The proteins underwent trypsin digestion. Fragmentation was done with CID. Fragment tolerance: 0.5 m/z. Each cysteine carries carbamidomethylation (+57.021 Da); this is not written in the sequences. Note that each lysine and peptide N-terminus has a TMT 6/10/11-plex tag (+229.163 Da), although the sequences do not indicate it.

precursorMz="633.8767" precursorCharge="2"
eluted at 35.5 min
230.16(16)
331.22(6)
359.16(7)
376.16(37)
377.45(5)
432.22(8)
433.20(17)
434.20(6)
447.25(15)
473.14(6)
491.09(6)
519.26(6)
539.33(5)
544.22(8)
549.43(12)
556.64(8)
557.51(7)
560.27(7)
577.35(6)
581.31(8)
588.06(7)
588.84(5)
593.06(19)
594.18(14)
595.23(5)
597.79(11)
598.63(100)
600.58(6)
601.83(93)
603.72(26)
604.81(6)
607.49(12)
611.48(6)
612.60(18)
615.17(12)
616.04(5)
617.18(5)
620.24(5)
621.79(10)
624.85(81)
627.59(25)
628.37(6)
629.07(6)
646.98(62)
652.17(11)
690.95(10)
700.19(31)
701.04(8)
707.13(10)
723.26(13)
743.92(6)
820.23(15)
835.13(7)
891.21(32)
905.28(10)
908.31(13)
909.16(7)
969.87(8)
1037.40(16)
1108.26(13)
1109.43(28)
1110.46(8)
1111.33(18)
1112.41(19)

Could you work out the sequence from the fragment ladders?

With m/z 633.8767 and charge 2+, the precursor has a neutral mass of 1265.739 Da.

From the C-terminus, the y series, with water plus one proton (19.018) as its origin:
y1 376.16: +357.14 = K(+229.16)
y2 447.25: +71.09 = A
y3 560.27: +113.02 = L/I
y4 723.26: +162.99 = Y
y? 908.31: +185.05 = a gap that fits A + N, or G + Q (order open)
How far from the last y ion to MH+? 358.44 = E with the terminal +229.16

With a proton (1.007) as the starting point, the b ladder from the N-terminus reads:
b? 473.14: +472.13 = a gap that fits D + Q, or E + N, or G + W, or R + S, after taking off the terminal +229.16 (order open)
b? 544.22: +71.08 = A
b? 707.13: +162.91 = Y
b? 820.23: +113.10 = L/I
b? 891.21: +70.98 = A
Step from the final b ion to the whole peptide (MH+ - H2O): 357.53 = K(+229.16)

Joining the ladders at b 473.14 and y 908.31: 113.70 = a gap consistent with N, or G + G

Combined: E[113.70]AYLAK. These steps give only the mass of each gap. Any L could be I.

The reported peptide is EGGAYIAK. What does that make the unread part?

Gap 113.70 -> GG (114.043)
Total: 1265.739 Da calculated, 1265.739 Da from the precursor.

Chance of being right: 0.99
Ions assigned: 331.22 a1, 376.16 y1, 447.25 y2, 473.14 b3, 544.22 b4, 560.27 y3, 624.85 p-H2O++, 707.13 b5, 723.26 y4, 820.23 b6, 891.21 b7, 908.31 y7, 909.16 y7 M+1